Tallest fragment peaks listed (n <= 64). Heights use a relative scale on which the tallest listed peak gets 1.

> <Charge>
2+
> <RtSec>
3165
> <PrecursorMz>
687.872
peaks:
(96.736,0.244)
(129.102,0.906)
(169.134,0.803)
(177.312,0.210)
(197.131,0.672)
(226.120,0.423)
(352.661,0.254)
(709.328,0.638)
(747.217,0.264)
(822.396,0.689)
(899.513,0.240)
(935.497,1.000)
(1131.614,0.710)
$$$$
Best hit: DKPVLLYENQR (0.90)
Modifications: none
Formula: C61H99N17O19
Calculated monoisotopic mass: 1373.7303 Da
Matched intensity: 70%
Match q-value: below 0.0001
From protein: Rhodanese-like domain (SPD_0590, A0A0H2ZLF6)
Organism: Streptococcus pneumoniae
Order not fixed by the main ion series: D1-K2, P3-V4, Y7-R11
Annotation:
* 709.328 = y5+
* 822.396 = y6+ +L
* 935.497 = y7+ +L
* 1131.614 = y9+ +PV
* 226.120 = b2-H2O+
* 169.134 = int PV-CO
* 197.131 = int PV

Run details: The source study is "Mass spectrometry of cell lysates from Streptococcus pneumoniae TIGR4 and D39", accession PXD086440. The study's record names Streptococcus pneumoniae TIGR4 and Streptococcus pneumoniae D39. Enzyme: trypsin. Instrument: Q Exactive HF.